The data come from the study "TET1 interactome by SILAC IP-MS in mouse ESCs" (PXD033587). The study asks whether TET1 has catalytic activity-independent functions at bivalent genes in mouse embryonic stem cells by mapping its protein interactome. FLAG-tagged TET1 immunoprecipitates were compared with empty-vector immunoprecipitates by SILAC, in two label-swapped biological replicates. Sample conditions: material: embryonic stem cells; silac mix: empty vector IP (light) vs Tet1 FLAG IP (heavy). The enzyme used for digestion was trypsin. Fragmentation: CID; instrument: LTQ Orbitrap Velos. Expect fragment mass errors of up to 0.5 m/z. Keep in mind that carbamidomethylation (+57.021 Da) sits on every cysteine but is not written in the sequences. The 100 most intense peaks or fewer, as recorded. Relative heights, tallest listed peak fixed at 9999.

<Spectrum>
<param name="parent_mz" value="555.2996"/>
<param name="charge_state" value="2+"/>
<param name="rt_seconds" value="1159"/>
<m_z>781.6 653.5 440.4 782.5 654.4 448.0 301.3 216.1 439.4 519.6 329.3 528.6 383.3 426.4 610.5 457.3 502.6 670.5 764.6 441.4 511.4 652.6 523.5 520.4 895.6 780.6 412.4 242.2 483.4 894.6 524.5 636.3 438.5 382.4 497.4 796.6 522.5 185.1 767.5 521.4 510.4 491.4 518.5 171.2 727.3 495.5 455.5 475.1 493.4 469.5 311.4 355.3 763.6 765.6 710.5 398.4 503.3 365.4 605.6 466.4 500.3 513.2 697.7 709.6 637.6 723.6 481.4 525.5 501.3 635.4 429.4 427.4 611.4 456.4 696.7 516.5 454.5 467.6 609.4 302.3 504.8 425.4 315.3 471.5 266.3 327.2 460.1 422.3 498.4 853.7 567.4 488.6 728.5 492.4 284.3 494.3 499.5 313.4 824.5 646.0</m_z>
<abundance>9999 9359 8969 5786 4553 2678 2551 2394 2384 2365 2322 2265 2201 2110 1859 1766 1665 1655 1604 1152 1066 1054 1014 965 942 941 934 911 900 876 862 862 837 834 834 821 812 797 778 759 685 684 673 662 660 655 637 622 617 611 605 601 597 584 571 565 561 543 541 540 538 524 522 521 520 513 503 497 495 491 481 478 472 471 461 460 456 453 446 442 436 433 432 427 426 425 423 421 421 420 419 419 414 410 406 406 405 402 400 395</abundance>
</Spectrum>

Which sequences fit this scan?
SGAIQVNGPTR(+10)
Reliability: almost certain, 99%

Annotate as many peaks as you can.
y1	185.1
y3	383.3
y4	440.4
y6	653.5
y7	781.6
y8	894.6
y8++	448.0
y9++	483.4
b3	216.1
b4	329.3
b5	457.3
b7	670.5
b9	824.5
y4-H2O	422.3
y7-H2O	763.6
b4-H2O	311.4
b5-H2O	439.4
b8-H2O	709.6
b8-NH3	710.5
a4	301.3
y4 M+1	441.4
y6 M+1	654.4
y7 M+1	782.5

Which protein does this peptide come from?
Methylcytosine dioxygenase TET1 (Tet1, Q3URK3), residues 1710 to 1720.

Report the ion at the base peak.
You are looking at y7 at m/z 781.6, which corresponds to the last 7 residues (QVNGPTR), charge 1+.